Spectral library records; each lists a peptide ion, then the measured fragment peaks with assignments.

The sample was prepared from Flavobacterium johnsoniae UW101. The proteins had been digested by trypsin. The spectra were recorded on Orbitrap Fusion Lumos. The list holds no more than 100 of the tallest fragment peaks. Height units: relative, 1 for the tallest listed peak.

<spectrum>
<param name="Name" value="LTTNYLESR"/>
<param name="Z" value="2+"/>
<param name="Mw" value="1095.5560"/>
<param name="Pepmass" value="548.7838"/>
<masses>110.071 120.080 125.106 129.102 130.085 136.075 142.122 147.112 152.106 172.115 175.107 175.118 178.219 187.143 196.537 197.128 200.139 215.138 217.136 220.362 229.117 234.304 245.130 262.150 300.154 369.926 391.193 412.005 416.301 429.209 435.194 447.225 474.232 504.276 505.815 600.560 637.337 651.853 667.340 701.386 746.414 747.914 781.383 861.441 865.403 882.428 885.065 948.464 983.473 989.534 993.458 1102.607</masses>
<heights>0.13 0.07 0.07 0.32 0.12 0.13 0.15 0.15 0.06 0.13 0.08 0.12 0.07 0.39 0.06 0.15 0.10 0.26 0.54 0.08 0.09 0.07 0.16 0.31 0.16 0.07 0.33 0.07 0.07 0.07 0.07 0.07 0.23 0.39 0.13 0.09 0.09 0.18 0.49 0.32 0.12 0.08 0.48 0.23 0.08 1.00 0.09 0.10 0.31 0.17 0.14 0.09</heights>
<label>"" "" "" "" "" "Y immonium" "" "" "" "" "" "y1" "" "a2" "" "b2-H2O" "" "b2" "" "" "" "" "" "y2" "" "" "y3" "" "" "" "" "" "" "y4" "" "" "" "" "y5" "" "" "" "y6" "" "y7-NH3" "y7" "" "" "y8" "" "" ""</label>
</spectrum>
Estimated confidence: firm, 99%

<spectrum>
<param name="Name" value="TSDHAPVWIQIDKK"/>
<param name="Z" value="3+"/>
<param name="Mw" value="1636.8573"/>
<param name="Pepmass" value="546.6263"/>
<masses>145.481 146.892 147.113 159.091 169.133 171.112 173.128 175.119 176.881 187.086 199.180 201.124 204.135 217.082 242.151 244.130 275.208 288.474 310.176 340.672 361.142 390.236 450.155 490.282 503.317 512.210 531.501 564.226 566.263 609.264 614.354 631.378 708.334 735.370 737.417 744.463 766.338 851.506 866.464 867.450 894.412 933.520 1315.355</masses>
<heights>0.14 0.12 0.44 0.81 0.14 0.17 0.18 0.15 0.13 0.21 0.46 0.20 0.16 0.31 0.21 0.20 0.48 0.19 0.19 0.17 0.15 0.25 0.17 0.20 0.35 0.51 0.16 0.16 0.17 0.21 0.40 0.68 1.00 0.16 0.21 0.57 0.20 0.24 0.45 0.19 0.97 0.18 0.20</heights>
<label>"" "" "y1" "W immonium" "" "" "" "" "" "" "" "" "" "" "internal IQ" "internal DK" "y2" "" "" "" "" "y3" "" "" "y4" "b5" "" "" "" "b6" "y5-NH3" "y5" "b7" "" "" "y6" "" "" "" "" "b8" "" ""</label>
</spectrum>
Estimated confidence: firm, 99%